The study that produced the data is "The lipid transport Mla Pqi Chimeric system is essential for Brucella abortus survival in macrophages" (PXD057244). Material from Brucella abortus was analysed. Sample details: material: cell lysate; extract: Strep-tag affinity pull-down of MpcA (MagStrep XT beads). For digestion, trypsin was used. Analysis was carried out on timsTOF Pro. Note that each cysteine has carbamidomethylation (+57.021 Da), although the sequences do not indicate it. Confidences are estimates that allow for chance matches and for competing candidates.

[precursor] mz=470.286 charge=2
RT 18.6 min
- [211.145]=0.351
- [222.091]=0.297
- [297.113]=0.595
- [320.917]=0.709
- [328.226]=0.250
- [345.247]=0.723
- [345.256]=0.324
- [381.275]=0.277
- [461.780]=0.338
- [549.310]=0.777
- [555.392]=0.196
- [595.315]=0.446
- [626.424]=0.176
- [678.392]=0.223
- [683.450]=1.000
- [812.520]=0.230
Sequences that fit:
- QQGAPIVVK [0.99]
Formula: C42H74N12O12; Monoisotopic mass: 938.5549 Da; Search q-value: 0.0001; Protein's organism: Brucella abortus; Neutral mass: 938.557 Da; Residues whose order the peaks leave open: P5-I6, V7-K9
Peaks accounted for: int(PI) at 211.145 | y(3)-NH3 at 328.226 | y(3) at 345.247 | prec-NH3^2 at 461.780 | y(5) at 555.392 | b(6) at 595.315 | y(6) at 626.424 | y(7) at 683.450